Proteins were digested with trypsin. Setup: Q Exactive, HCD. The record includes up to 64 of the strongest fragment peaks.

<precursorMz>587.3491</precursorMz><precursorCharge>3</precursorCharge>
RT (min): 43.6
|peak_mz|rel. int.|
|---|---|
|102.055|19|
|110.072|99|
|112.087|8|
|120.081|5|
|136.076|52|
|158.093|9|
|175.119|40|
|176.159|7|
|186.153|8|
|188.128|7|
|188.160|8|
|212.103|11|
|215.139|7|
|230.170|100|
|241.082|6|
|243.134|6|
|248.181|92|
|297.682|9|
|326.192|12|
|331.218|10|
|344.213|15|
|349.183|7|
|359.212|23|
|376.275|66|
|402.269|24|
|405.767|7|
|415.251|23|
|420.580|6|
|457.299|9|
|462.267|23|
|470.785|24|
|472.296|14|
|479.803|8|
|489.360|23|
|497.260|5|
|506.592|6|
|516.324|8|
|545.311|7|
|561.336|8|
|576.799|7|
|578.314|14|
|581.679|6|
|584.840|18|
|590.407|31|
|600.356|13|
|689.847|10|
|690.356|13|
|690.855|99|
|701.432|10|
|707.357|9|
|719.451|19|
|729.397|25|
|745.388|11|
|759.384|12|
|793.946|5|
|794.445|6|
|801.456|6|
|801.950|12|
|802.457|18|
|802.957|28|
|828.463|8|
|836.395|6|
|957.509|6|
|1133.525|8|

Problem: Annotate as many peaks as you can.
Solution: y1 = 175.119 | y5²⁺ = 402.269 | y7²⁺ = 516.324 | b1 = 359.212 | b2 = 472.296 | b3 = 600.356 | b4 = 729.397 | b5 = 828.463 | b6 = 957.509 | y1-NH3 = 158.093 | a1 = 331.218 | immonium E = 102.055 | immonium R-NH3 = 112.087 | whole tag = 230.170

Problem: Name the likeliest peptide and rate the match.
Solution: [TMT6plex]-ELQEVESALK[TMT6plex]R 0.99

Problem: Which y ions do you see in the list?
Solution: y1, y5 and y7.

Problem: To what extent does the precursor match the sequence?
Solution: Calc. m/z 587.3488, error +0.5 ppm.

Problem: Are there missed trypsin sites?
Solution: 1 altogether: after K10.